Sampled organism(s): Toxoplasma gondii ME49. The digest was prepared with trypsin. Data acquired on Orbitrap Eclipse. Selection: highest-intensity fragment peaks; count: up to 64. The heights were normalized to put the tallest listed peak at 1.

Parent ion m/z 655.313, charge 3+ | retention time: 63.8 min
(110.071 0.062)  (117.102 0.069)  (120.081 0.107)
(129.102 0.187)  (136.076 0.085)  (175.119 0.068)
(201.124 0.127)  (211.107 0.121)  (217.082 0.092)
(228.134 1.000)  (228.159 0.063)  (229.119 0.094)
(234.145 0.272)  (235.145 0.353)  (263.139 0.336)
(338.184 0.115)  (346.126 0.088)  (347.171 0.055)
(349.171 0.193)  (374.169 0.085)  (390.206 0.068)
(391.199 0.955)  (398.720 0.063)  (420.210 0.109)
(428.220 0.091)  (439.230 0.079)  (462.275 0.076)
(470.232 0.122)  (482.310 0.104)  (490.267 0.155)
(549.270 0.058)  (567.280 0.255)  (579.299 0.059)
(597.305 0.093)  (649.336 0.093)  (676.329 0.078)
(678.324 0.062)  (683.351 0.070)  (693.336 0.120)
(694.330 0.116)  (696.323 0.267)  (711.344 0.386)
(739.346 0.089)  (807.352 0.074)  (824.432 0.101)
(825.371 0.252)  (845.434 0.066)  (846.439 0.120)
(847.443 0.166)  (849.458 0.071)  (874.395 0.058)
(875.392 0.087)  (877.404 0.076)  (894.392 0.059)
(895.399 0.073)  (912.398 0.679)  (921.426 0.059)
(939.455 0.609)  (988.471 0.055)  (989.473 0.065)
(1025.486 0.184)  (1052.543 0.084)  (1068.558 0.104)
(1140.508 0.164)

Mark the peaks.
234.15 (y2 +SK) | 349.17 (y3 +D) | 420.21 (y4 +A) | 567.28 (y5 +F) | 696.32 (y6 +E) | 825.37 (y7 +E) | 912.40 (y8 +S) | 1025.49 (y9 +L) | 1140.51 (y10 +D) | 201.12 (b2 +SL) | 338.18 (b3 +H) | 439.23 (b4 +T) | 597.31 (b6 +GT) | 711.34 (b7 +N) | 824.43 (b8 +L) | 939.46 (b9 +D) | 470.23 (b9++) | 1052.54 (b10 +L) | 129.10 (y1-H2O) | 549.27 (y5-H2O) | 807.35 (y7-H2O) | 894.39 (y8-H2O) | 693.34 (b7-H2O) | 347.17 (b7-H2O++) | 683.35 (a7) | 217.08 (internal-SE) | 228.13 (internal-NL) | 229.12 (internal-LD) | 346.13 (internal-SEE) | 374.17 (internal-TGTN) | 110.07 (imm(H)) | 120.08 (imm(F))

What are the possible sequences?
SLHTGTNLDLSEEFADSK
Certainty: 0.99

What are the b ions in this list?
b2, b3, b4, b6, b7, b8, b9 and b10.

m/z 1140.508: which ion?
m/z 1140.508 is due to y10, that is, the last 10 residues (DLSEEFADSK), charge 1+.

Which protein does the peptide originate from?
FHA domain-containing protein (TGME49_267600, S8EYV9), residues 423 to 440.

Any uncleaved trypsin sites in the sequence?
There are none.